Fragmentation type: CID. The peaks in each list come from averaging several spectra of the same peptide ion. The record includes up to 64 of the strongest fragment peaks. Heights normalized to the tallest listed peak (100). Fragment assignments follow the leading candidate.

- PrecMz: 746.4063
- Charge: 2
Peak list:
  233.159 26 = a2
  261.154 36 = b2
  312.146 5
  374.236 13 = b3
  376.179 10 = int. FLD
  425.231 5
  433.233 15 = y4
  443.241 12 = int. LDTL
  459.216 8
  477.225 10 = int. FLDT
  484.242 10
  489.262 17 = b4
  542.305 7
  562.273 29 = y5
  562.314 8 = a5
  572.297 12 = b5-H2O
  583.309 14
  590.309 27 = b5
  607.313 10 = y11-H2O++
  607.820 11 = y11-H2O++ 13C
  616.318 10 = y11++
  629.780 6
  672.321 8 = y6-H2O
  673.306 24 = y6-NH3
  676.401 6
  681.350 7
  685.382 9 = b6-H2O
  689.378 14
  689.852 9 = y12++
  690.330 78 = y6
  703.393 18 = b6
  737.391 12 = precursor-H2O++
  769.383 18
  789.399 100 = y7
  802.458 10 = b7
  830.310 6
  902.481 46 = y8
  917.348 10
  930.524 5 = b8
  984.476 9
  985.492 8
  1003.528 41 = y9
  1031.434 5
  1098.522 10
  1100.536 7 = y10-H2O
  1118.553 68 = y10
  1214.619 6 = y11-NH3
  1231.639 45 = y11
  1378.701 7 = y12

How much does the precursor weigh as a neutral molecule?
Using (m/z − 1.00728) × 2, the mass is 1490.798 Da.

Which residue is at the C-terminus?
K, lysine.

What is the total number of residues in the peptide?
It has 13 residues.

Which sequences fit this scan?
IFLDTLVQETGQK [almost certain, 99%]

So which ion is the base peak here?
Ion: y7. m/z: 789.399. Corresponds to the last 7 residues (VQETGQK), charge 1+.

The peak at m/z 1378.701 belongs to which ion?
The ion at m/z 1378.701 is y12, corresponding to the last 12 residues (FLDTLVQETGQK), charge 1+.

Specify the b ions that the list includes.
b2, b3, b4, b5, b6, b7 and b8.